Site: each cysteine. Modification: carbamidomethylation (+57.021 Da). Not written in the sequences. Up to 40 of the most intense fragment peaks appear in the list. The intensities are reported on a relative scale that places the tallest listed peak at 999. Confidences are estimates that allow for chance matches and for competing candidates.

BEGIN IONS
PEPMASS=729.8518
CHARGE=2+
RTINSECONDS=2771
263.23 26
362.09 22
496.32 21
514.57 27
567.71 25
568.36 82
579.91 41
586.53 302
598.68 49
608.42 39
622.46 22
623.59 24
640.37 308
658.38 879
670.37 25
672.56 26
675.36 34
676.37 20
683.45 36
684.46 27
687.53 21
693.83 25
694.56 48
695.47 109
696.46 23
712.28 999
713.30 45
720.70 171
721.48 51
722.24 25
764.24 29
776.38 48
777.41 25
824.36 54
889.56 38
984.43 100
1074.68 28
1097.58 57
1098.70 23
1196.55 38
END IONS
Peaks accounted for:
* 608.42 = y5
* 695.47 = y6
* 824.36 = y7
* 984.43 = y8
* 1097.58 = y9
* 1196.55 = y10
* 263.23 = b2
* 362.09 = b3
* 764.24 = b6
* 720.70 = parent-H2O 2+
* 696.46 = y6 isotope
* 1098.70 = y9 isotope
Candidate: YVVLCESPQDSR(+6.02) - 80%
Measured neutral mass: 1457.689 Da

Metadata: The sample was sourced from Mus musculus. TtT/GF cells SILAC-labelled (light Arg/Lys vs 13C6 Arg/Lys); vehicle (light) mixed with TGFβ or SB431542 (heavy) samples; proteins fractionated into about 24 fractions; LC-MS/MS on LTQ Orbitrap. The sample: strain: TtT/GF; material: cultured cells; silac mix: vehicle (light) and TGFβ (heavy); fraction: fraction 3. The protease used was trypsin. Instrument | LTQ Orbitrap. Expect fragment mass errors of up to 0.5 m/z.